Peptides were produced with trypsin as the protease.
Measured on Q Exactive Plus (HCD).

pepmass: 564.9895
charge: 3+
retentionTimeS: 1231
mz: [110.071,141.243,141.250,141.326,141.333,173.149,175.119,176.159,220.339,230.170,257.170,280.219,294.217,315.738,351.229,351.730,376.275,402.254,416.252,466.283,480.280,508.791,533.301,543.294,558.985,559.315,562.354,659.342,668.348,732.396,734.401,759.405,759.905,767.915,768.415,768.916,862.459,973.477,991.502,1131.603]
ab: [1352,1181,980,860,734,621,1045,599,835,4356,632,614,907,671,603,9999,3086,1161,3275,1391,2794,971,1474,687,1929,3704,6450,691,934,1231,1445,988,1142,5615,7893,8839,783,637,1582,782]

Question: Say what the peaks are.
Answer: y1 = 376.275; y2 = 562.354; y4 = 734.401; y5 = 862.459; y6 = 991.502; b1^2 = 294.217; b2^2 = 351.730; b3^2 = 416.252; b4^2 = 480.280; b5^2 = 508.791; b6 = 1131.603; b7^2 = 659.342; precursor-H2O^3 = 558.985; precursor-NH3^3 = 559.315; tag ion = 230.170

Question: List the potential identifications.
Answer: [TMT6plex]-K[TMT6plex]DEQGDWK[TMT6plex]
Conf.: confident

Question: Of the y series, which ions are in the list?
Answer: y1, y2, y4, y5 and y6.